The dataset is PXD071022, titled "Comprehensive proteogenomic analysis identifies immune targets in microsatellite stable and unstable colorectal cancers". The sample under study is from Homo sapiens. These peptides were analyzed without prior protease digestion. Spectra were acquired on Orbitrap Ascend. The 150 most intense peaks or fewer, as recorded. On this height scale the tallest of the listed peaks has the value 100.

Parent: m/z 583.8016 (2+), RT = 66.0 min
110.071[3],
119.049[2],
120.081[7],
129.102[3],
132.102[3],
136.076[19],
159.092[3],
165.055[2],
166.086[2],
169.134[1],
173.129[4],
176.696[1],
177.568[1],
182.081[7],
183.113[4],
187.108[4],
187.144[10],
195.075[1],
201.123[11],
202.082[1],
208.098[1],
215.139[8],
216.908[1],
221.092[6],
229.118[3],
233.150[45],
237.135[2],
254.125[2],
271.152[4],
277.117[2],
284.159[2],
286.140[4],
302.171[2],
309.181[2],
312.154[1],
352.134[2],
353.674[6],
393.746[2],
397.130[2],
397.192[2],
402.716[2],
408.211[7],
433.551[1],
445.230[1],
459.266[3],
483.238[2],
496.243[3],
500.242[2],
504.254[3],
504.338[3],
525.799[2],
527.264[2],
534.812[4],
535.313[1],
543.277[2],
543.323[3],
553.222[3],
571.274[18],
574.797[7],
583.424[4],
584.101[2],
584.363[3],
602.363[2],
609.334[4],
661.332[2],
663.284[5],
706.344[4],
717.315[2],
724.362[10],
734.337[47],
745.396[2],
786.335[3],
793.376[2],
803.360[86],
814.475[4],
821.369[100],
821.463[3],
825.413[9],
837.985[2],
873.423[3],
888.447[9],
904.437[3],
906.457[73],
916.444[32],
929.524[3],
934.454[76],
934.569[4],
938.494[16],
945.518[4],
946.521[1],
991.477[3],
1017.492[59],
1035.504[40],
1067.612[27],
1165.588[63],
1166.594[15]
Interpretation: NRHYYSITI
Match confidence: high, 99%
Modified residues: none | Formula: C53H79N15O15 | Monoisotopic mass: 1165.5880 Da | Bonds covered: 7 of 8 | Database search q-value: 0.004 | Protein: 26S proteasome non-ATPase regulatory subunit 14 (PSMD14, O00487) | Species: Homo sapiens | Order not fixed by the main ion series: N1-R2
Ions assigned: 132.102: y1, 233.150: y2, 271.152: b2, 408.211: b3, 571.274: b4, 286.140: b4(2+), 734.337: b5, 821.369: b6, 934.454: b7, 1035.504: b8, 215.139: y2-H2O, 254.125: b2-NH3, 717.315: b5-NH3, 803.360: b6-H2O, 916.444: b7-H2O, 1017.492: b8-H2O, 543.277: a4, 706.344: a5, 793.376: a6, 906.457: a7, 574.797: precursor-H2O(2+), 1166.594: precursor, 173.129: int SI-CO, 183.113: int SI-H2O, 201.123: int SI, 284.159: int SIT-H2O, 302.171: int SIT, 110.071: H immonium, 136.076: Y immonium